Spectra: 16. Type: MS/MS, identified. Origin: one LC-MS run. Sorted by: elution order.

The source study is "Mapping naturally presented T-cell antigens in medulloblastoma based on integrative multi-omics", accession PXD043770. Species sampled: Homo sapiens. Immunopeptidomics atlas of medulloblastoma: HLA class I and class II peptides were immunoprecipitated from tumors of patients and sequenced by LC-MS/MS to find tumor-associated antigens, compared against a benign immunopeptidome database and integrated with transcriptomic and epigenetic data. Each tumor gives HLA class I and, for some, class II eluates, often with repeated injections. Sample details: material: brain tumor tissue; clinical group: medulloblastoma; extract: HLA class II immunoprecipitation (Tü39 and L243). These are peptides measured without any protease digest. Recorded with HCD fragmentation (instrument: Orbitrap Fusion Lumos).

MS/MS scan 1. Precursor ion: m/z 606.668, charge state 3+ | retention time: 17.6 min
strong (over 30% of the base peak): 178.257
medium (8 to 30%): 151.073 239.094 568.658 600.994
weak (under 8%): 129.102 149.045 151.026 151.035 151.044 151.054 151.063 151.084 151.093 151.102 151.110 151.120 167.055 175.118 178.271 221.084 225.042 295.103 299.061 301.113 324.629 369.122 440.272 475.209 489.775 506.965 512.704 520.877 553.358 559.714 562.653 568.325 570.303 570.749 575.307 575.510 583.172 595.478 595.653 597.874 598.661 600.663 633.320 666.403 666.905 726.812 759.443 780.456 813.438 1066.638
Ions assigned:
* 175.118 = y1
* 440.272 = y3
* 553.358 = y4
* 1066.638 = y9
* 597.874 = y10^2
* 666.403 = y11^2
* 759.443 = y12^2
* 568.325 = y14^3
* 301.113 = b3
* 633.320 = b11^2
* 813.438 = b14-H2O^2
* 600.663 = parent-H2O^3
* 600.994 = parent-NH3^3
* 568.658 = y14^3 iso1
* 666.905 = y11^2 iso1
Call: DGQWHKVTANKIKHR (prob. 90%)
Formula: C80H128N28O21
Intensity explained: 22%
Source protein: Laminin subunit alpha-2 (LAMA2, P24043)
Organism: Homo sapiens

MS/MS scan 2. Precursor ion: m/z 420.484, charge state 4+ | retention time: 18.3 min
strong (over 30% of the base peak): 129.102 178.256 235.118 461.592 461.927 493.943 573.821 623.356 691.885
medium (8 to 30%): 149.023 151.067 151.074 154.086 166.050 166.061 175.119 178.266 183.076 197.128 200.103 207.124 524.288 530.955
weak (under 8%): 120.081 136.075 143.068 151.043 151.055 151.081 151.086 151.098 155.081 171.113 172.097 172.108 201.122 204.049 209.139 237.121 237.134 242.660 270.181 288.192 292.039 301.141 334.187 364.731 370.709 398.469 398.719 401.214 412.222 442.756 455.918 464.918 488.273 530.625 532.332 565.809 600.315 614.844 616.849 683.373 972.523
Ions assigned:
* 175.119 = y1
* 401.214 = y3
* 442.756 = y7^2
* 524.288 = y8^2
* 573.821 = y9^2
* 623.356 = y10^2
* 691.885 = y11^2
* 461.592 = y11^3
* 493.943 = y12^3
* 370.709 = y12^4
* 200.103 = b2
* 614.844 = y10-NH3^2
* 683.373 = y11-NH3^2
* 183.076 = b2-NH3
* 172.108 = a2
* 207.124 = int PH-CO
* 209.139 = int HV-CO
* 235.118 = int PH
* 237.134 = int HV
* 334.187 = int PHV
* 136.075 = imm. Y
* 461.927 = y11^3 iso1
Call: AQPHVVYKRQAPER (prob. 99%)
Formula: C74H119N25O20
Intensity explained: 61%
Source protein: A disintegrin and metalloproteinase with thrombospondin motifs 7 (ADAMTS7, Q9UKP4)
Organism: Homo sapiens

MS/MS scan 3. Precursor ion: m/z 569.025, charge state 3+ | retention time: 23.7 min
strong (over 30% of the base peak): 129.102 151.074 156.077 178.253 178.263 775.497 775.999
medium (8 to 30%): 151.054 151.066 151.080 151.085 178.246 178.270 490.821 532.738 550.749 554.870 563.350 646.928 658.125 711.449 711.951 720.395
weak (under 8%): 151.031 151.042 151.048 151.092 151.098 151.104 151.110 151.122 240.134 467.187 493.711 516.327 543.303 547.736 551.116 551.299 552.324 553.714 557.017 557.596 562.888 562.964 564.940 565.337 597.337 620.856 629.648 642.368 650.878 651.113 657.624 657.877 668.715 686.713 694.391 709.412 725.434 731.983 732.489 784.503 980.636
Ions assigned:
* 156.077 = y1
* 597.337 = y5
* 725.434 = y6
* 731.983 = y12^2
* 980.636 = b9
* 490.821 = b9^2
* 554.870 = b10^2
* 646.928 = b12^2
* 711.449 = b13^2
* 775.497 = b14^2
* 563.350 = parent-NH3^3
* 711.951 = b13^2 iso1
* 775.999 = b14^2 iso1
Call: GGQKVRLLKKALEKH (prob. 90%)
Formula: C76H137N25O19
Intensity explained: 32%
Source protein: Procollagen-lysine,2-oxoglutarate 5-dioxygenase 1 (PLOD1, Q02809)
Organism: Homo sapiens

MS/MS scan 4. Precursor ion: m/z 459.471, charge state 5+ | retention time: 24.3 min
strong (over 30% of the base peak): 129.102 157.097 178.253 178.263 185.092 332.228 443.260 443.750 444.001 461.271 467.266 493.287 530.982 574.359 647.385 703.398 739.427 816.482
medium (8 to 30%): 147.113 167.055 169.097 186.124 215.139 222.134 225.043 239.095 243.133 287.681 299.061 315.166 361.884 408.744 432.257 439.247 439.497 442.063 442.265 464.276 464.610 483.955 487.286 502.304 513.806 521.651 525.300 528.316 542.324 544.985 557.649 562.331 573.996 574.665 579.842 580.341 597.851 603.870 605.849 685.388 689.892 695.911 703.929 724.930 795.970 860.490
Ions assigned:
* 147.113 = y1
* 332.228 = y3
* 461.271 = y4
* 574.359 = y5
* 287.681 = y5^2
* 703.398 = y6
* 816.482 = y7
* 408.744 = y7^2
* 542.324 = y10^2
* 361.884 = y10^3
* 442.063 = y20^5
* 185.092 = b2
* 605.849 = b11^2
* 689.892 = b13^2
* 739.427 = b14^2
* 493.287 = b14^3
* 795.970 = b15^2
* 530.982 = b15^3
* 860.490 = b16^2
* 573.996 = b16^3
* 129.102 = y1-H2O
* 443.260 = y4-H2O
* 222.134 = y4-H2O^2
* 685.388 = y6-H2O
* 157.097 = a2
* 169.097 = int PA
* 186.124 = int GK
* 215.139 = int LE-CO
* 243.133 = int LE
* 315.166 = int EGK
* 487.286 = int TKKE
* 442.265 = y20^5 iso1
Call: SPSPKRATKKEPAVLELEGKK (prob. 90%)
Formula: C101H177N29O31
Intensity explained: 57%
Source protein: Adenylyl cyclase-associated protein 1 (CAP1, Q01518)
Organism: Homo sapiens

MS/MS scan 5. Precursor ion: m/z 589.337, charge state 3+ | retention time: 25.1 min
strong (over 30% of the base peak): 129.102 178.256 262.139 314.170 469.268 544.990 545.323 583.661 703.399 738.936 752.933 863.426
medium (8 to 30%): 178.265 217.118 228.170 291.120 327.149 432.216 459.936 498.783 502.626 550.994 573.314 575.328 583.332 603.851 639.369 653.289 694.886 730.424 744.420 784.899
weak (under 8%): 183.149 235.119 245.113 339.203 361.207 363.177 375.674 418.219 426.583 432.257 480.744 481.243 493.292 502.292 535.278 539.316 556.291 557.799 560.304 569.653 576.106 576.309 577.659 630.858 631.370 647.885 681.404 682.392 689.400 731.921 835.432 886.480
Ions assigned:
* 262.139 = y2
* 361.207 = y3
* 560.304 = y5
* 498.783 = b8^2
* 603.851 = b10^2
* 639.369 = b11^2
* 703.399 = b12^2
* 752.933 = b13^2
* 245.113 = y2-NH3
* 432.257 = b3-H2O
* 630.858 = b11-NH3^2
* 694.886 = b12-NH3^2
* 744.420 = b13-NH3^2
* 583.332 = parent-H2O^3
* 583.661 = parent-NH3^3
Call: RRHGRAYVPIAQVKD (prob. 90%)
Formula: C77H128N28O20
Intensity explained: 32%
Source protein: Transmembrane glycoprotein NMB (GPNMB, Q14956)
Organism: Homo sapiens

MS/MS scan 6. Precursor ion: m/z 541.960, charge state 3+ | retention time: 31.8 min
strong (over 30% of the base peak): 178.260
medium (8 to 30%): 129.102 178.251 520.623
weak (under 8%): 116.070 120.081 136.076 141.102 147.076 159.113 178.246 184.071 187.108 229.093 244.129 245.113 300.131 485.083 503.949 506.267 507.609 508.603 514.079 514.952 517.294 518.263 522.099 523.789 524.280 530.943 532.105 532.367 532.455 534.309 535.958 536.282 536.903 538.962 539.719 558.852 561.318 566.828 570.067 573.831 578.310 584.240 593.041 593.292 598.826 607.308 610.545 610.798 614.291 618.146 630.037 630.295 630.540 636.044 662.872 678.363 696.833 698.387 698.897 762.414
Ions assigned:
* 147.076 = y2
* 517.294 = y10^2
* 598.826 = y11^2
* 662.872 = y12^2
* 698.387 = y13^2
* 229.093 = b2
* 300.131 = b3
* 566.828 = y11-CH4SO^2
* 520.623 = parent-CH4SO^3
* 535.958 = parent-H2O^3
* 536.282 = parent-NH3^3
* 136.076 = imm. Y
Call: NNAKYAISM[Oxidation]ARKIGA (prob. 90%)
Formula: C69H118N22O21S
Intensity explained: 19%
Source protein: Plastin-2 (LCP1, P13796)
Organism: Homo sapiens

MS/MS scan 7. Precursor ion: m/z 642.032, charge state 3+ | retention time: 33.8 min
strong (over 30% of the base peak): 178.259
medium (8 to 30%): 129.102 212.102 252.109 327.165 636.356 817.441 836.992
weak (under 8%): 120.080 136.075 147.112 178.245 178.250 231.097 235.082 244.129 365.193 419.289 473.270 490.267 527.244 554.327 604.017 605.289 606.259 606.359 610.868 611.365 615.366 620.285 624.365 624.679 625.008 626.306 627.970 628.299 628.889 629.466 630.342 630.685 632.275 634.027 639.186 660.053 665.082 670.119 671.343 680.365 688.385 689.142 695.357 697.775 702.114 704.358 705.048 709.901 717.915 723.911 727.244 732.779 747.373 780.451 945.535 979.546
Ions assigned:
* 147.112 = y1
* 490.267 = y4
* 605.289 = y5
* 704.358 = y6
* 817.441 = y7
* 945.535 = y8
* 473.270 = y8^2
* 723.911 = y12^2
* 780.451 = y13^2
* 836.992 = y14^2
* 604.017 = y15^3
* 252.109 = b2
* 365.193 = b3
* 979.546 = b8
* 554.327 = b9^2
* 610.868 = b10^2
* 717.915 = b12^2
* 129.102 = y1-H2O
* 235.082 = b2-NH3
* 636.356 = parent-NH3^3
* 611.365 = b10^2 iso1
Call: NHLLKNMKKIVDQNTK (prob. 99%)
Formula: C83H146N26O24S
Intensity explained: 36%
Source protein: Carboxypeptidase E (CPE, P16870)
Organism: Homo sapiens

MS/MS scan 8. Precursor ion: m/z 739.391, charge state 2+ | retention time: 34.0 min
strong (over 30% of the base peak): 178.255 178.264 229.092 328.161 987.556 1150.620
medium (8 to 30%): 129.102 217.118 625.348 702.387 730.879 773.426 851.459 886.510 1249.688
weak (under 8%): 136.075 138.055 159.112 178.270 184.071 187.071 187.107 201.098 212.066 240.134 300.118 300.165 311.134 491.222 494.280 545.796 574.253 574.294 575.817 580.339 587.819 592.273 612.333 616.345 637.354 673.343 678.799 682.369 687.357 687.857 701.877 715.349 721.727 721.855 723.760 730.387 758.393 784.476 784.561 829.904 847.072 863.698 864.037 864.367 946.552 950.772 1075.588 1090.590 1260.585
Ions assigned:
* 574.294 = y5
* 702.387 = y6
* 773.426 = y7
* 886.510 = y8
* 987.556 = y9
* 494.280 = y9^2
* 1150.620 = y10
* 575.817 = y10^2
* 1249.688 = y11
* 625.348 = y11^2
* 682.369 = y12^2
* 229.092 = b2
* 328.161 = b3
* 491.222 = b4
* 592.273 = b5
* 587.819 = b10^2
* 637.354 = b11^2
* 701.877 = b12^2
* 187.071 = y2-H2O
* 616.345 = y11-H2O^2
* 212.066 = b2-NH3
* 311.134 = b3-NH3
* 201.098 = a2
* 300.165 = a3
* 730.387 = parent-H2O^2
* 730.879 = parent-NH3^2
* 136.075 = imm. Y
Call: NNVYTIAKRNVEG (prob. 99%)
Formula: C63H104N20O21
Intensity explained: 57%
Source protein: AP-2 complex subunit beta (AP2B1, P63010)
Organism: Homo sapiens

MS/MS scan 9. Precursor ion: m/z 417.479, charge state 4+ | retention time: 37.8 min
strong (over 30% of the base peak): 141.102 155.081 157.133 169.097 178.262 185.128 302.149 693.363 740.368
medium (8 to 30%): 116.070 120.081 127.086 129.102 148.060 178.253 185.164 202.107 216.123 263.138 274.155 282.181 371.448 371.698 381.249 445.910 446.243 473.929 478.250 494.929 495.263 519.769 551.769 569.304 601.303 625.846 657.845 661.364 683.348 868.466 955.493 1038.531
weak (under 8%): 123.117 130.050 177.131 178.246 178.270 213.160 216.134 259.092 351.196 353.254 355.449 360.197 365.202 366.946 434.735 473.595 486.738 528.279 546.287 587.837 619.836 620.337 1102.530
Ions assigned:
* 148.060 = y1
* 546.287 = y4
* 683.348 = y5
* 740.368 = y6
* 868.466 = y7
* 434.735 = y7^2
* 955.493 = y8
* 478.250 = y8^2
* 1102.530 = y9
* 551.769 = y9^2
* 601.303 = y10^2
* 657.845 = y11^2
* 693.363 = y12^2
* 494.929 = y13^3
* 371.448 = y13^4
* 185.128 = b2
* 282.181 = b3
* 130.050 = y1-H2O
* 259.092 = y2-H2O
* 528.279 = y4-H2O
* 1038.531 = y9-CH4SO
* 519.769 = y9-CH4SO^2
* 569.304 = y10-CH4SO^2
* 625.846 = y11-CH4SO^2
* 661.364 = y12-CH4SO^2
* 157.133 = a2
* 360.197 = int LVM[Oxidation]
* 381.249 = int PALV
* 371.698 = y13^4 iso1
* 495.263 = y13^3 iso1
Call: ALPALVM[Oxidation]SKGHRIEE (prob. 99%)
Formula: C72H123N21O22S
Intensity explained: 52%
Source protein: Large ribosomal subunit protein uL4 (RPL4, P36578)
Organism: Homo sapiens

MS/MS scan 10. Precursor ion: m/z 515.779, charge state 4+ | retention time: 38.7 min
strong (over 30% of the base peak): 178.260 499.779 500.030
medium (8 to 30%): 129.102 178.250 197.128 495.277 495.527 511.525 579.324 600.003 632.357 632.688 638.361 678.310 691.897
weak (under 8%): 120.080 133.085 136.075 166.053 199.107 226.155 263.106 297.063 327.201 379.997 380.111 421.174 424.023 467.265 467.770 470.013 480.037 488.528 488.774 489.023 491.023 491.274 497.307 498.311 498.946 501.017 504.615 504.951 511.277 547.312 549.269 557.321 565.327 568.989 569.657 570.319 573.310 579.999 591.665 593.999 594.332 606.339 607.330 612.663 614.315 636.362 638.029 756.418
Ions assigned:
* 166.053 = y1
* 263.106 = y2
* 421.174 = y4
* 549.269 = y5
* 678.310 = y6
* 612.663 = y16^3
* 579.324 = b10^2
* 691.897 = b12^2
* 756.418 = b13^2
* 504.615 = b13^3
* 547.312 = b14^3
* 600.003 = b16^3
* 632.357 = b17^3
* 199.107 = y2-CH4SO
* 614.315 = y6-CH4SO
* 570.319 = b10-H2O^2
* 197.128 = a2
* 499.779 = parent-CH4SO^4
* 511.277 = parent-H2O^4
* 511.525 = parent-NH3^4
* 327.201 = int TPK
* 136.075 = imm. Y
* 500.030 = parent-CH4SO^4 iso1
* 504.951 = b13^3 iso1
* 632.688 = b17^3 iso1
Call: [Gln->pyro-Glu]-QLTGYRVRVTPKEKTGPM[Oxidation] (prob. 90%)
Formula: C90H150N26O27S
Intensity explained: 52%
Source protein: Fibronectin (FN1, P02751)
Organism: Homo sapiens

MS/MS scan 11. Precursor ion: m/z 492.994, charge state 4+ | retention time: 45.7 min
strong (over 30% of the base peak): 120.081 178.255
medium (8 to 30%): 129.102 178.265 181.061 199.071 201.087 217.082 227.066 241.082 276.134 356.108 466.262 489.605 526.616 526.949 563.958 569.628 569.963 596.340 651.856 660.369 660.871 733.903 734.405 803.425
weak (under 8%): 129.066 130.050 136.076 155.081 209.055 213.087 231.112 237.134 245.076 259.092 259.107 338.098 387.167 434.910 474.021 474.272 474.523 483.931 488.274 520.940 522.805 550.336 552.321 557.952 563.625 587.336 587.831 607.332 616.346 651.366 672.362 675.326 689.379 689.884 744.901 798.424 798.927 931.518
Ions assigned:
* 675.326 = y6
* 803.425 = y7
* 931.518 = y8
* 466.262 = y8^2
* 522.805 = y9^2
* 596.340 = y10^2
* 660.369 = y11^2
* 733.903 = y12^2
* 489.605 = y12^3
* 798.424 = y13^2
* 245.076 = b2
* 201.087 = y2-H2O
* 587.336 = y10-H2O^2
* 587.831 = y10-NH3^2
* 651.366 = y11-H2O^2
* 651.856 = y11-NH3^2
* 227.066 = b2-H2O
* 356.108 = b3-H2O
* 217.082 = a2
* 120.081 = imm. F
* 660.871 = y11^2 iso1
* 734.405 = y12^2 iso1
* 798.927 = y13^2 iso1
Call: EDEEFQFIKKAKEQEA (prob. 99%)
Formula: C87H133N21O31
Intensity explained: 37%
Source protein: Microfibrillar-associated protein 1 (MFAP1, P55081)
Organism: Homo sapiens

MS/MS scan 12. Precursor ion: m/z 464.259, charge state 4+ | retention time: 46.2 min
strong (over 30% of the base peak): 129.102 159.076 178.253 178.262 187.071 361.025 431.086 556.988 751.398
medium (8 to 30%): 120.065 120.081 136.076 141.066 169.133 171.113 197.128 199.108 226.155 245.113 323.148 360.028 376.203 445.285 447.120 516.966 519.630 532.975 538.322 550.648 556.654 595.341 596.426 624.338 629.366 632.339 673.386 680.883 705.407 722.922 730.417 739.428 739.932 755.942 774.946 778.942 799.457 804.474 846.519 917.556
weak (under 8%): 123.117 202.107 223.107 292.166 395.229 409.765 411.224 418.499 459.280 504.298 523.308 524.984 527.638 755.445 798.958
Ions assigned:
* 120.065 = y1
* 411.224 = y3
* 751.398 = y6
* 376.203 = y6^2
* 755.445 = y12^2
* 798.958 = y13^2
* 532.975 = y13^3
* 556.654 = y14^3
* 187.071 = b2
* 159.076 = a2
* 632.339 = int PKDYK
* 136.076 = imm. Y
* 556.988 = y14^3 iso1
* 755.942 = y12^2 iso1
* 799.457 = y13^2 iso1
Call: DAASYVRKVIPKDYKT (prob. 90%)
Formula: C84H136N22O25
Intensity explained: 31%
Source protein: cAMP-dependent protein kinase type I-alpha regulatory subunit (PRKAR1A, P10644)
Organism: Homo sapiens

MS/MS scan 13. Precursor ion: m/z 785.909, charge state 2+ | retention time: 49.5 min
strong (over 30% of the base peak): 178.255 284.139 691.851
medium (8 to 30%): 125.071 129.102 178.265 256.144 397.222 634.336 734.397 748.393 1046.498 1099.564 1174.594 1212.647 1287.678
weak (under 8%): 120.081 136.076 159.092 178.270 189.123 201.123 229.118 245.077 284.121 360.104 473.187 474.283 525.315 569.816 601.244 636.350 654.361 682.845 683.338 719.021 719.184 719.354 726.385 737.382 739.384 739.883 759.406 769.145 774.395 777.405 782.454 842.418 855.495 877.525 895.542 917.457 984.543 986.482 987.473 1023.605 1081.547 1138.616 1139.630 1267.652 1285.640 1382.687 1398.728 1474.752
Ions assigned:
* 189.123 = y2
* 917.457 = y8
* 1046.498 = y9
* 1174.594 = y10
* 1287.678 = y11
* 737.382 = y12^2
* 284.139 = b2
* 397.222 = b3
* 525.315 = b4
* 654.361 = b5
* 782.454 = b6
* 895.542 = b7
* 1023.605 = b8
* 1138.616 = b9
* 569.816 = b9^2
* 634.336 = b10^2
* 1382.687 = b11
* 691.851 = b11^2
* 748.393 = b12^2
* 636.350 = b5-H2O
* 877.525 = b7-H2O
* 682.845 = b11-H2O^2
* 683.338 = b11-NH3^2
* 739.384 = b12-H2O^2
* 739.883 = b12-NH3^2
* 256.144 = a2
* 201.123 = int DL-CO
* 229.118 = int DL
* 245.077 = int DE
* 360.104 = int DED
* 473.187 = int DEDL
* 159.092 = imm. W
Call: PWLKEKLQDEDLG (prob. 99%)
Formula: C71H111N17O23
Intensity explained: 55%
Source protein: Complement factor B (CFB, P00751)
Organism: Homo sapiens

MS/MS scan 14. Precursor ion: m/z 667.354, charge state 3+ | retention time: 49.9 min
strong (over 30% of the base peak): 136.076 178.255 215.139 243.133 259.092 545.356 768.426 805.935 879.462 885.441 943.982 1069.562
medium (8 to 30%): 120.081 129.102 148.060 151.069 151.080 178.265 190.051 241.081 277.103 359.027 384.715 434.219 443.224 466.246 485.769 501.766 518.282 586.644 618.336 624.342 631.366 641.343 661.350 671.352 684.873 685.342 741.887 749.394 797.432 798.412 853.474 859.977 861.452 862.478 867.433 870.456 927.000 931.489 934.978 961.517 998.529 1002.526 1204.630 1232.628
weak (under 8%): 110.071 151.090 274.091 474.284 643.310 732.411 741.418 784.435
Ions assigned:
* 148.060 = y1
* 277.103 = y2
* 518.282 = y4
* 631.366 = y5
* 768.426 = y6
* 384.715 = y6^2
* 931.489 = y7
* 466.246 = y7^2
* 1002.526 = y8
* 501.766 = y8^2
* 879.462 = y15^2
* 586.644 = y15^3
* 943.982 = y16^2
* 243.133 = b2
* 798.412 = b7
* 885.441 = b8
* 443.224 = b8^2
* 998.529 = b9
* 1069.562 = b10
* 1232.628 = b11
* 685.342 = b12^2
* 741.887 = b13^2
* 805.935 = b14^2
* 862.478 = b15^2
* 927.000 = b16^2
* 259.092 = y2-H2O
* 870.456 = y15-H2O^2
* 934.978 = y16-H2O^2
* 867.433 = b8-H2O
* 434.219 = b8-H2O^2
* 853.474 = b15-H2O^2
* 215.139 = a2
* 1204.630 = a11
* 661.350 = parent-H2O^3
* 110.071 = imm. H
* 136.076 = imm. Y
Call: LEAERAQSIAYHLKIEE (prob. 99%)
Formula: C88H142N24O29
Intensity explained: 67%
Source protein: SPARC-like protein 1 (SPARCL1, Q14515)
Organism: Homo sapiens

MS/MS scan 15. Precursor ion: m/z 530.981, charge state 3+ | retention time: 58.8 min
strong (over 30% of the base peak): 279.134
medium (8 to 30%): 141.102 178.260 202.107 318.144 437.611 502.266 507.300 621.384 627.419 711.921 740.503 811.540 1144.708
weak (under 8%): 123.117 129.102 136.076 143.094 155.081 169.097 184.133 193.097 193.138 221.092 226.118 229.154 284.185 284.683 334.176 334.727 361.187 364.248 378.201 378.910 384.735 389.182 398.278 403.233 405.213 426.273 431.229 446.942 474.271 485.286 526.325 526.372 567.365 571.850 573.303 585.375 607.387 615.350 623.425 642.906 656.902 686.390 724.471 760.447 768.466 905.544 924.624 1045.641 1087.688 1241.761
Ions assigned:
* 279.134 = y2
* 378.201 = y3
* 905.544 = y8
* 711.921 = y13^2
* 760.447 = y14^2
* 507.300 = y14^3
* 169.097 = b2
* 226.118 = b3
* 389.182 = b4
* 502.266 = b5
* 573.303 = b6
* 686.390 = b7
* 571.850 = b11^2
* 656.902 = b13^2
* 431.229 = y4-H2O
* 141.102 = a2
* 361.187 = a4
* 474.271 = a5
* 318.144 = int PGY
* 334.176 = int GYL
* 398.278 = int KVAV
* 405.213 = int GYLA
* 615.350 = int PGYLAI
* 136.076 = imm. Y
Call: APGYLAITKKVAVPY (prob. 99%)
Formula: C77H123N17O19
Intensity explained: 52%
Source protein: Carboxypeptidase E (CPE, P16870)
Organism: Homo sapiens

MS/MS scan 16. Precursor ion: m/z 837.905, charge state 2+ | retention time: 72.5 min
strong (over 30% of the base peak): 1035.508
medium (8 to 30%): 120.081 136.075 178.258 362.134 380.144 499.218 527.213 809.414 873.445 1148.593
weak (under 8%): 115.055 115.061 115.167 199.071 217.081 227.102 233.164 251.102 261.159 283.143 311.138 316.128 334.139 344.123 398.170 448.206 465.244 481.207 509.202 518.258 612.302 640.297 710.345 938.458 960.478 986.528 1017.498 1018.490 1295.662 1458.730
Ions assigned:
* 710.345 = y6
* 809.414 = y7
* 938.458 = y8
* 1035.508 = y9
* 518.258 = y9^2
* 1148.593 = y10
* 1295.662 = y11
* 1458.730 = y12
* 217.081 = b2
* 380.144 = b3
* 527.213 = b4
* 640.297 = b5
* 1017.498 = y9-H2O
* 1018.490 = y9-NH3
* 199.071 = b2-H2O
* 362.134 = b3-H2O
* 509.202 = b4-H2O
* 499.218 = a4
* 612.302 = a5
* 227.102 = int PE
* 233.164 = int FI-CO
* 251.102 = int SY
* 261.159 = int FI
* 283.143 = int YF-CO
* 311.138 = int YF
* 398.170 = int SYF
* 120.081 = imm. F
* 136.075 = imm. Y
Call: ESYFIPEVRIYDSG (prob. 99%)
Formula: C77H111N17O25
Intensity explained: 86%
Source protein: Platelet endothelial cell adhesion molecule (PECAM1, P16284)
Organism: Homo sapiens